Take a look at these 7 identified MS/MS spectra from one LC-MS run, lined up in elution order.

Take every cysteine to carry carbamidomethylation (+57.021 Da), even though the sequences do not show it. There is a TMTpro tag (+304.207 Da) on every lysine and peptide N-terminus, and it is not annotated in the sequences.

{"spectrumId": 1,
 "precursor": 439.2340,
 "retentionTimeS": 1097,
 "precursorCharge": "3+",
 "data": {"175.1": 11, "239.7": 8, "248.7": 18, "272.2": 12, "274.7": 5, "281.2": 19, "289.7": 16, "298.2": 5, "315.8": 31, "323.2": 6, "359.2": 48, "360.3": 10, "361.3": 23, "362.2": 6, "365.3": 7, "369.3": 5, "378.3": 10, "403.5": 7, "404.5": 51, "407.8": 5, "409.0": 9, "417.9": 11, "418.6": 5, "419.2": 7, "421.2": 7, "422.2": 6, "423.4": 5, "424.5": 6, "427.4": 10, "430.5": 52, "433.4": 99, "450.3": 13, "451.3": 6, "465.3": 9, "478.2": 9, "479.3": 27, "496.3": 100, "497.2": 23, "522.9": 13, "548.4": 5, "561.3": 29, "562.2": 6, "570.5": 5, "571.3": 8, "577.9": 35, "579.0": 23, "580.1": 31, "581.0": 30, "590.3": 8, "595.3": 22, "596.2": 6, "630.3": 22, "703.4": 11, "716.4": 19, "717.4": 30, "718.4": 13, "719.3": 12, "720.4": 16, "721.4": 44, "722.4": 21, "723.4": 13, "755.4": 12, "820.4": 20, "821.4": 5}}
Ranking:
1. GAQCVHSPR (high)
Identified fragments: y1 +R at 175.1, y2 +P at 272.2, y3 +S at 359.2, y4 +H at 496.3, y4^2 at 248.7, y5 +V at 595.3, y5^2 at 298.2, y6 +C at 755.4, y6^2 at 378.3, b1 +G at 362.2, b3 +AQ at 561.3, b4 +C at 721.4, b4^2 at 361.3, b5 +V at 820.4, b6^2 +H at 479.3, b7^2 +S at 522.9, b8^2 +P at 571.3, y4-H2O^2 at 239.7, y6-H2O^2 at 369.3, b4-H2O at 703.4, y8^2 or y4-H2O at 478.2, y3+i at 360.3, y4+i at 497.2, b3+i at 562.2, y5+i at 596.2, b4+i at 722.4, b5+i at 821.4

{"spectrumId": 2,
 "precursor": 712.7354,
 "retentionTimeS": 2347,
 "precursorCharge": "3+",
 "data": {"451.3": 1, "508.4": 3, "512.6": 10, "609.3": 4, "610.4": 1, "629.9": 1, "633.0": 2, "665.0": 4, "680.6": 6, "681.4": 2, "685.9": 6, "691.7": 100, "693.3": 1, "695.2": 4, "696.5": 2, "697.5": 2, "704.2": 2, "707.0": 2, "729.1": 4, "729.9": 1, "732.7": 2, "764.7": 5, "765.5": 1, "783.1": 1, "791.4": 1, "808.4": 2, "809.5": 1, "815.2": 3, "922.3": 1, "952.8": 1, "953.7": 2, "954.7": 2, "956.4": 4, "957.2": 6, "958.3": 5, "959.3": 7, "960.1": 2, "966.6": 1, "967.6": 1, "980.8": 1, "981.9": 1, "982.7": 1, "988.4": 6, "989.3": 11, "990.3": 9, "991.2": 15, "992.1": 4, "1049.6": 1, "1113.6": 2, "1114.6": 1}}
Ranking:
1. GGGKDM[+15.9949]SAQATGK (fairly high)
Identified fragments: y2 +GK at 508.4, y3 +T at 609.3, y4 +A at 680.6, b5^2 at 512.6, b8^2 +M[+15.9949]SA at 665.0, b9^2 +Q at 729.1, b10^2 +A at 764.7, b11^2 +T at 815.2, y3+i at 610.4, y4+i at 681.4

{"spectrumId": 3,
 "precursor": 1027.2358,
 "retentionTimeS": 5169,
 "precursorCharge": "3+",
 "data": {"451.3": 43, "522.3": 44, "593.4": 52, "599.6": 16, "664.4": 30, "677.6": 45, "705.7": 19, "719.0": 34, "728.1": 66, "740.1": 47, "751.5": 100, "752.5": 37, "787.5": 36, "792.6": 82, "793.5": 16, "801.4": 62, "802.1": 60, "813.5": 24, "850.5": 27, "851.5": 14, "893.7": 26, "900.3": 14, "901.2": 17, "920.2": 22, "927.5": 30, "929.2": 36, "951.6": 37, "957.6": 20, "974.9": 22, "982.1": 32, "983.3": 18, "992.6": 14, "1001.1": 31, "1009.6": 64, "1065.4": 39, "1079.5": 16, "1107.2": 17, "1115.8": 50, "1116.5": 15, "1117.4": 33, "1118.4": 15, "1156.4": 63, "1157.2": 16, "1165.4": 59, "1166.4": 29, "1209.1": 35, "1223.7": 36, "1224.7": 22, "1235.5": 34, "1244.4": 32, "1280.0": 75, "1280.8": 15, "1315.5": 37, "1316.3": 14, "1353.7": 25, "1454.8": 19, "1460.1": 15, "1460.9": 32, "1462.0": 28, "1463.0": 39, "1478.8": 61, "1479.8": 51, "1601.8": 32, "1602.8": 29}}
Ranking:
1. AMKEEGVTFPSAGSQTVSAAAK (high)
Identified fragments: y1 +K at 451.3, y2 +A at 522.3, y3 +A at 593.4, y4 +A at 664.4, y5 +S at 751.5, y6 +V at 850.5, y7 +T at 951.6, y8 +Q at 1079.5, y10 +GS at 1223.7, y13 +PSA at 1478.8, y13^2 at 740.1, y14^2 +F at 813.5, b5^2 at 599.6, b7 +GV at 1353.7, b7^2 at 677.6, b8 +T at 1454.8, b8^2 at 728.1, b9 +F at 1601.8, b9^2 at 801.4, b11^2 +PS at 893.7, b12^2 +A at 929.2, b13^2 +G at 957.6, b14^2 +S at 1001.1, b15^2 +Q at 1065.4, b16^2 +T at 1115.8, b17^2 +V at 1165.4, b18^2 +S at 1209.1, b19^2 +A at 1244.4, b20^2 +A at 1280.0, b21^2 +A at 1315.5, b12-H2O^2 at 920.2, y5+i at 752.5, y6+i at 851.5, y10+i at 1224.7, y13+i at 1479.8, b9+i at 1602.8

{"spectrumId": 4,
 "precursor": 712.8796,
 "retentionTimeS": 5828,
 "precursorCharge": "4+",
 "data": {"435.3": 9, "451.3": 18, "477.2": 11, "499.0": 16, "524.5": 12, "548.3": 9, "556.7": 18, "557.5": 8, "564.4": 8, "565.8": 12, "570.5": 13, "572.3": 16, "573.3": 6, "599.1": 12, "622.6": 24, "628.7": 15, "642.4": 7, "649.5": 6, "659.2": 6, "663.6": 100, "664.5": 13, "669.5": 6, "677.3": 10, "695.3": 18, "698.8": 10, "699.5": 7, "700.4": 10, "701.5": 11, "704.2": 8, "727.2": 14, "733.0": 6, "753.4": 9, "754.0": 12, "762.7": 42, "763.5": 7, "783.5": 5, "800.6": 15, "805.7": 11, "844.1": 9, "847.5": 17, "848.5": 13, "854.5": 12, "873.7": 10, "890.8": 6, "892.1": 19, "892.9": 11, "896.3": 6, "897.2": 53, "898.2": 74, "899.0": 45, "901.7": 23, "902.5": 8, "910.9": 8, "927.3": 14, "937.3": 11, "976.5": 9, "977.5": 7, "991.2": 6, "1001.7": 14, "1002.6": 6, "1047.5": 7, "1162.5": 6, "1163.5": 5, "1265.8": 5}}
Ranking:
1. LKGTMGEPTYDAEFQHFLR (high)
Identified fragments: y3 +FLR at 435.3, y4 +H at 572.3, y5 +Q at 700.4, y6 +F at 847.5, y7 +E at 976.5, y8 +A at 1047.5, y8^2 at 524.5, y9 +D at 1162.5, b5^2 at 570.5, b6^2 +G at 599.1, b10^2 at 844.1, b11^2 +D at 901.7, b12^2 +A at 937.3, b13^2 +E at 1001.7, y10^2 or b7^2 at 663.6, b9^2 or y12^2 at 762.7, y4+i at 573.3, y7+i at 977.5, y9+i at 1163.5

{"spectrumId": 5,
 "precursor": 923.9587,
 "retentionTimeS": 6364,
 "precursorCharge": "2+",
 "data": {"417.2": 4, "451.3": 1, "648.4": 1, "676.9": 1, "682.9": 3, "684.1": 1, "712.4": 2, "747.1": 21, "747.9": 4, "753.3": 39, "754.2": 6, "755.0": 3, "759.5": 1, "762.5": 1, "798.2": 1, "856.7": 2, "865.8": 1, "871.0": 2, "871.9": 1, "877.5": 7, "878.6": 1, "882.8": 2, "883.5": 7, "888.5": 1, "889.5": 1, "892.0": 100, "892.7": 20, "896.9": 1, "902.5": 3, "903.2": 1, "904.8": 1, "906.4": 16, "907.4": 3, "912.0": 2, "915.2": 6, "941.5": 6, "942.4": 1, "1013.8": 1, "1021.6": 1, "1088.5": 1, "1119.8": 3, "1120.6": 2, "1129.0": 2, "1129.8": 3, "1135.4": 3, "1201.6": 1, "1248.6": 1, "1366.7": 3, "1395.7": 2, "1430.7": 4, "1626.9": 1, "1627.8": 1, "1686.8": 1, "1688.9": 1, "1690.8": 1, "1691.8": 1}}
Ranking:
1. M[+15.9949]FLNDFLNDQNR (fairly high)
Identified fragments: y3 +QNR at 417.2, y7 at 906.4, y9 +ND at 1135.4, y11 +FL at 1395.7, b5 at 941.5, b6 +F at 1088.5, b7 +L at 1201.6, b9 +ND at 1430.7, p-H2O^2 at 915.2, y7+i at 907.4, b5+i at 942.4

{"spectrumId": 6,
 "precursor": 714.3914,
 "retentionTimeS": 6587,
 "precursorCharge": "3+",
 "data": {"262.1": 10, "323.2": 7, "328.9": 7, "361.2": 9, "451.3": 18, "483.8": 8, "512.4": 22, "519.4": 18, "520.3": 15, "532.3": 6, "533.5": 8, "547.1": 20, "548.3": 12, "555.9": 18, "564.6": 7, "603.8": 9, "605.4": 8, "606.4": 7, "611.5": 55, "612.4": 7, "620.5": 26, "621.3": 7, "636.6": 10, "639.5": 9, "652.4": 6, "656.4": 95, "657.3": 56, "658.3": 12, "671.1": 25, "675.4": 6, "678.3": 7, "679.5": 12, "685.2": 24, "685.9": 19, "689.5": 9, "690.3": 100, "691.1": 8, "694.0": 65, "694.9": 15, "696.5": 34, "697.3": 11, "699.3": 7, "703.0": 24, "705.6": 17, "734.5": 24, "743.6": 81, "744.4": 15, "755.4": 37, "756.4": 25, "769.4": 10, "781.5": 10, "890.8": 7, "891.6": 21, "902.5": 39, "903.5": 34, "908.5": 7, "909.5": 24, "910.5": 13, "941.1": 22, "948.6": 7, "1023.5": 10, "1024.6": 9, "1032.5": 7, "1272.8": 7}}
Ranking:
1. LSFEQGGSEFVPVVVSR (high)
Identified fragments: y2 +SR at 262.1, y3 +V at 361.2, y6 +PVV at 656.4, y6^2 at 328.9, y7 +V at 755.4, y8 +F at 902.5, b3 +LSF at 652.4, b4 +E at 781.5, b5 +Q at 909.5, b6^2 +G at 483.8, b7 +G at 1023.5, b7^2 at 512.4, b8^2 +S at 555.9, b9^2 +E at 620.5, b10^2 +F at 694.0, b11^2 +V at 743.6, b14^2 +PVV at 890.8, b6-H2O at 948.6, b8-H2O^2 at 547.1, b9-H2O^2 at 611.5, b11-H2O^2 at 734.5, b5+i at 910.5

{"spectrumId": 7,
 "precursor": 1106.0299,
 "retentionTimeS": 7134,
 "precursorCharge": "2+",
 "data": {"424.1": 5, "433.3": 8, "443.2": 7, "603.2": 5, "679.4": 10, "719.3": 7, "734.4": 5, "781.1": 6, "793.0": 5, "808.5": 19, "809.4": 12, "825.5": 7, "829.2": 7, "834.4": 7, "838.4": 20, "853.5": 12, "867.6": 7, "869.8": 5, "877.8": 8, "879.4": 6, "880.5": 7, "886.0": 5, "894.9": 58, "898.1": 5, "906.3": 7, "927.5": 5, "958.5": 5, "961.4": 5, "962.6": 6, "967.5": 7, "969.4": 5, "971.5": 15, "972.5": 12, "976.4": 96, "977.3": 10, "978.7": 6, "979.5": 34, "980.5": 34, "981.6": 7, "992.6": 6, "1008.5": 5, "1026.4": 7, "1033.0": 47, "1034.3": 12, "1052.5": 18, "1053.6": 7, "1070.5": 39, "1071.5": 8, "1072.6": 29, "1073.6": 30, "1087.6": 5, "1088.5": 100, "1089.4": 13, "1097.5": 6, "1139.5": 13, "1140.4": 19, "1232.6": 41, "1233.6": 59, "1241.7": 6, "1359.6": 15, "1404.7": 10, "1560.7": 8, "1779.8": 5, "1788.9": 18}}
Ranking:
1. QFVEYTCPTEDIYLE (fairly high)
Identified fragments: y3 +YLE at 424.1, y8 at 979.5, y9 +C at 1139.5, b1 +Q at 433.3, b3 +FV at 679.4, b4 +E at 808.5, b5 +Y at 971.5, b6 +T at 1072.6, b7 +C at 1232.6, y8-H2O at 961.4, b4+i at 809.4

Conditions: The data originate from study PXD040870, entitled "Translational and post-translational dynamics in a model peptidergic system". Origin (species): Rattus norvegicus. Proteome and phosphoproteome of rat supraoptic nucleus (neuronal cell bodies) and neurointermediate lobe (axonal terminals) were compared between control rats and rats water-deprived for 48 hours. Samples were TMTpro 16-plex labelled, pooled and fractionated by high pH reversed-phase chromatography before LC-MS/MS. Proteolysis: trypsin. Fragmentation: CID; instrument: Orbitrap Fusion Lumos. Low-resolution MS/MS; allow 0.5 m/z on fragment masses.